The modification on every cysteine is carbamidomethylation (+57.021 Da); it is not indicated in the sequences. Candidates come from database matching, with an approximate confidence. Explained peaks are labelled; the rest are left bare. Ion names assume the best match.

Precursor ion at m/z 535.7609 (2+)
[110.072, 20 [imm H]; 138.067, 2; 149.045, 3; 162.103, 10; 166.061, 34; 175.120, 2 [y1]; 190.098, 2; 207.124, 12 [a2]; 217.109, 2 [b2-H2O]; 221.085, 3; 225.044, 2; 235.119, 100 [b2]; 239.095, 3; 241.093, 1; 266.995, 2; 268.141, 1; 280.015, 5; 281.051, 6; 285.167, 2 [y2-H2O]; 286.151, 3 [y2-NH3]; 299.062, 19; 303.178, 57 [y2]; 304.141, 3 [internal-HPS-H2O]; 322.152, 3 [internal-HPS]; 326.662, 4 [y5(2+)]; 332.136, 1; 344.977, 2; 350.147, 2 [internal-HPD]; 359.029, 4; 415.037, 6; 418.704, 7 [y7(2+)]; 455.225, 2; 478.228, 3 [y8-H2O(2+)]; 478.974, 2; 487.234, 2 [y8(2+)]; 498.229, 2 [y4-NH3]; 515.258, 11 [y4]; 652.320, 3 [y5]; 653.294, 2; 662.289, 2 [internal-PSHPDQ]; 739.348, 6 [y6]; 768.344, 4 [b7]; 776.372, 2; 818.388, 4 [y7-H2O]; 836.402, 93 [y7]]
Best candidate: PHPSHPDQR (high, 99%)
Monoisotopic mass: 1069.5053 Da | Mass error: +1.8 ppm | Matched intensity: 75% | Backbone bonds with an ion: 7 of 8 | Protein match: Protein phosphatase 1 regulatory subunit 15A (PPP1R15A, O75807) | Position in protein: 468-476 | Order not fixed by the main ion series: P6-D7

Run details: Sample species: Homo sapiens. MS/MS fragmentation: HCD.